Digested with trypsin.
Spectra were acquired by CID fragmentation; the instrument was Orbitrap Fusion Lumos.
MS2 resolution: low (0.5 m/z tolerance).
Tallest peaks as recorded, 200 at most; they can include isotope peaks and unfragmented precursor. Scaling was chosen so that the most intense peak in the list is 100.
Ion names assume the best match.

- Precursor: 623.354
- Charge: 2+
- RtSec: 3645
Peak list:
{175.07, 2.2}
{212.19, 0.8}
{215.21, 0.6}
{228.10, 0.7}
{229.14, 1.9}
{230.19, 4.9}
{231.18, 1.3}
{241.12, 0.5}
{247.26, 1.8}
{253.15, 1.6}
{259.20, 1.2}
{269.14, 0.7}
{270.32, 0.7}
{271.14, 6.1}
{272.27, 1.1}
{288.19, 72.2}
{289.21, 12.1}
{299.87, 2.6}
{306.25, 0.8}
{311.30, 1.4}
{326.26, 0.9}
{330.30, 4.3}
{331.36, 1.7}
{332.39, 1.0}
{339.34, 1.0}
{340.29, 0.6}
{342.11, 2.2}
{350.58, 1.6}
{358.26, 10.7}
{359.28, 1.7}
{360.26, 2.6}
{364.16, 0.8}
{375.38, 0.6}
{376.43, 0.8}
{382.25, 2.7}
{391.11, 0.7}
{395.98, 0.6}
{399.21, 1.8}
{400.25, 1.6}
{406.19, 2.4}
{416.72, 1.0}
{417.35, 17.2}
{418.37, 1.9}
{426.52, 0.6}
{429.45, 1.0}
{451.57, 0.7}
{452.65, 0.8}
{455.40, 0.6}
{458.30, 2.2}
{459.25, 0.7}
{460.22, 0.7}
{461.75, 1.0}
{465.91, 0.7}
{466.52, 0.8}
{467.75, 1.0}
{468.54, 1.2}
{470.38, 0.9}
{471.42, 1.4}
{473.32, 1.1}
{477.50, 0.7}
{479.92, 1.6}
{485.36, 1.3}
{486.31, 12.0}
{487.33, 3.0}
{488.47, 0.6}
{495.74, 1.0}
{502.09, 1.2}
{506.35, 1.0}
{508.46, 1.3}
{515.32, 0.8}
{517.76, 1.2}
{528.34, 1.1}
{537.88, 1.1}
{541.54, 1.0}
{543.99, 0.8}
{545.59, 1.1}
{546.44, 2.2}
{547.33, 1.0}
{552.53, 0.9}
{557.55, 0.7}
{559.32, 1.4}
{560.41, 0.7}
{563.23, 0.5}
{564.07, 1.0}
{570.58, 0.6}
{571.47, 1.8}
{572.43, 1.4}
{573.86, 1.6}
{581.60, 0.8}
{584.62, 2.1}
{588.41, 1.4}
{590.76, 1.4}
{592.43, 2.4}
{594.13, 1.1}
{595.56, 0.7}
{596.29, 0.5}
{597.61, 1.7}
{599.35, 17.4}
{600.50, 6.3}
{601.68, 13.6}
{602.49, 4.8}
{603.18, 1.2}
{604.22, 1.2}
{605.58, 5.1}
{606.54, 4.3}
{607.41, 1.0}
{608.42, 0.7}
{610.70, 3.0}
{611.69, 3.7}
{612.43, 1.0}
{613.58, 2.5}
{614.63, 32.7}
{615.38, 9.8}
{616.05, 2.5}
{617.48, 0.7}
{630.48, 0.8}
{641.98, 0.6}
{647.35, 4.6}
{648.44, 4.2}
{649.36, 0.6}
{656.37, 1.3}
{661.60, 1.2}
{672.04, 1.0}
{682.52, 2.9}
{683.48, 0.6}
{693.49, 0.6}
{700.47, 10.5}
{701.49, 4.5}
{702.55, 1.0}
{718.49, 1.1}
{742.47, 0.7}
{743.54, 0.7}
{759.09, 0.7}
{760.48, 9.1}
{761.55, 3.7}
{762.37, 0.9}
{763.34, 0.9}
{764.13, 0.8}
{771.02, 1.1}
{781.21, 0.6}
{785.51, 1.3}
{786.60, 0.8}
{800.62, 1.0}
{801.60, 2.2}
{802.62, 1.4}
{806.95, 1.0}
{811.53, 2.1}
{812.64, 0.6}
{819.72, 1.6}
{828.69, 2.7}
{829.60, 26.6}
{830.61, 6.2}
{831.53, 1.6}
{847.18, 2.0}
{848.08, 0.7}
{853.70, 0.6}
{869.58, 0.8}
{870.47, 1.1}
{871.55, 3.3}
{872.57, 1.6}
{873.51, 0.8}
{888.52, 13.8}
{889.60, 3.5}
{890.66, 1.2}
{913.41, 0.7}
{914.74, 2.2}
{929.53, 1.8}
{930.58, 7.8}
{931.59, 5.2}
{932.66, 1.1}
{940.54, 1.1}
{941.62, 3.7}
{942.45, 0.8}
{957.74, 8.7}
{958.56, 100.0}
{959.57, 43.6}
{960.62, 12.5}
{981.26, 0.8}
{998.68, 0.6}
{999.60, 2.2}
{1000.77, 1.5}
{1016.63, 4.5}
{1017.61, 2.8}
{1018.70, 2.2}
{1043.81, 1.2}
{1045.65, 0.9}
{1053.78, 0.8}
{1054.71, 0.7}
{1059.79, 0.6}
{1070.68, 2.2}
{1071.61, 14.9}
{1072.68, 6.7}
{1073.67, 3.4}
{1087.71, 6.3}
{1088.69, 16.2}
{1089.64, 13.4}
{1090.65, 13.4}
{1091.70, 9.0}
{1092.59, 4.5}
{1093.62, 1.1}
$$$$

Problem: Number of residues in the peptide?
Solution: The peptide has 8 residues.

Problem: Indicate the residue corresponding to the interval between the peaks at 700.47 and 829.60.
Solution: Measured gap 129.13 versus residue mass 129.04: a match to glutamate (E).

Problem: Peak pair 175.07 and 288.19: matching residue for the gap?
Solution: The distance between the peaks is 113.12, which fits the residue mass of leucine or isoleucine (L/I), 113.08.

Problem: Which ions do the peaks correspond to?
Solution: b6 = 958.56, y2 = 288.19, b6 isotope = 959.57, prec-18^2 = 614.63, b5 = 829.60, b3 = 599.35, y3 = 417.35, b7 = 1071.61, y7 = 888.52, b2 = 486.31, b1 = 358.26, b4 = 700.47, y6 = 760.48, a6 = 930.58, b7 isotope = 1072.68, b3 isotope = 600.50, b5 isotope = 830.61, y2-17 = 271.14, y5 = 647.35, b4 isotope = 701.49, a1 = 330.30, y6 isotope = 761.55, y7 isotope = 889.60, y7-17 = 871.55, b2 isotope = 487.33, b4-18 = 682.52, a2 = 458.30, y1 = 175.07, y4 = 546.44, b5-18 = 811.53, y3 isotope = 418.37, b1 isotope = 359.28, y7-17 isotope = 872.57, y4 isotope = 547.33, b5-18 isotope = 812.64, b4-18 isotope = 683.48

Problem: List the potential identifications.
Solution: (tmt)-QQLTEEIR
Certainty: 0.99
Could also be: none found

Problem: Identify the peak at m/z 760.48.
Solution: The peak at m/z 760.48 is y6: the last 6 residues (LTEEIR), charge 1+.

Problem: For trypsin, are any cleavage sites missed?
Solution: No missed sites.

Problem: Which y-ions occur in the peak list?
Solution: y1, y2, y3, y4, y5, y6 and y7.

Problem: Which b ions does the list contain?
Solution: b1, b2, b3, b4, b5, b6 and b7.